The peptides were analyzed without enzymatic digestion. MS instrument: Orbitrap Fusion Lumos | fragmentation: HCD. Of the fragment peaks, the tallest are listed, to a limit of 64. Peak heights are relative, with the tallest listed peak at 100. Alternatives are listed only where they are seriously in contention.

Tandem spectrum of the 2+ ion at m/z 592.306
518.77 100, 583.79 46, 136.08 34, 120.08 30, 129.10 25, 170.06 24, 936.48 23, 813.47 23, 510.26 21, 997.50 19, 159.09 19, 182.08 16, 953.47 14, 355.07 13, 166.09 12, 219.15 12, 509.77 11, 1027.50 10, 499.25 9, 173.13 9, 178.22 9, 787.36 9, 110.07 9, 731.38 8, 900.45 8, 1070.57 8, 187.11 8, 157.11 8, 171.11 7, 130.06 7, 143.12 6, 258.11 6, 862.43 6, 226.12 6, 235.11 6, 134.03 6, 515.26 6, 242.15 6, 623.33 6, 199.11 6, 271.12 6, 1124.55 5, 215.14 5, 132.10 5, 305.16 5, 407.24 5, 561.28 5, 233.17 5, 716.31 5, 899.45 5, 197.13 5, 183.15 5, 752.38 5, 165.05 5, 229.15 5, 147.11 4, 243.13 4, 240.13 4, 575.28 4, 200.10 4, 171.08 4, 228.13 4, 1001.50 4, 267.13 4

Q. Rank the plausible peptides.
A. RQFEGLMRF
Probability: 99%

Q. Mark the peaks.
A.
  166.09 y_1
  623.33 y_5
  752.38 y_6
  899.45 y_7
  1027.50 y_8
  561.28 b_4
  731.38 b_6
  862.43 b_7
  509.77 b_8^2
  305.16 y_2-17
  1001.50 b_8-17
  583.79 prec-17^2
  120.08 F immonium

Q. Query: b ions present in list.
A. b4, b6, b7 and b8.

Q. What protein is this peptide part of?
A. Two pore channel protein 1 (TPCN1, Q9ULQ1), residues 361 to 369.